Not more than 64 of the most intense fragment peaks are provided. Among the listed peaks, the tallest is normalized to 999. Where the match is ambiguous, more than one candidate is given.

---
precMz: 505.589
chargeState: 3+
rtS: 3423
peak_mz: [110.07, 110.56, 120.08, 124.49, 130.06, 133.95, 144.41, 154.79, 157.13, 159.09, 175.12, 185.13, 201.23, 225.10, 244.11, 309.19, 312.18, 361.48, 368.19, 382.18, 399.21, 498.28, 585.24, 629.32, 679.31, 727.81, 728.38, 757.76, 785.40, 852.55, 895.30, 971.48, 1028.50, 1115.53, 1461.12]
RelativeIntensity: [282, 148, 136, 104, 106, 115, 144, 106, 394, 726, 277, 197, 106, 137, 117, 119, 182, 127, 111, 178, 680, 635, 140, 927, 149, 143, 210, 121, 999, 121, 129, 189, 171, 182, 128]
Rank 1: LAQSSGWGVMVSHR (prob. 99%)
PTMs: none | Molecular formula: C65H103N21O19S | Theoretical neutral mass: 1513.7460 Da | Cleavages seen: 11 of 13 | Protein's organism: Sparus aurata | Observed mass: 1513.745 Da
Marked peaks: immonium H (110.07), a2 (157.13), immonium W (159.09), y1 (175.12), b2 (185.13), internal SH (225.10), internal GW (244.11), y2 (312.18), y3-NH3 (382.18), y3 (399.21), y4 (498.28), y5 (629.32), y6 (728.38), y7 (785.40), y8 (971.48), y9 (1028.50), y10 (1115.53)

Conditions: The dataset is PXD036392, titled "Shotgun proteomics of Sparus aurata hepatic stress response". Organism of origin: Sparus aurata. Liver proteins extracted in urea/thiourea/CHAPS, cleaned up, SP3 digestion with Trypsin/LysC; 500 ng peptides on nanoLC (50 cm C18 EASY-Spray) coupled to Q Exactive, positive-mode DDA top-10 HCD, label-free. Enzymatic digestion was performed using trypsin. The instrument was Q Exactive.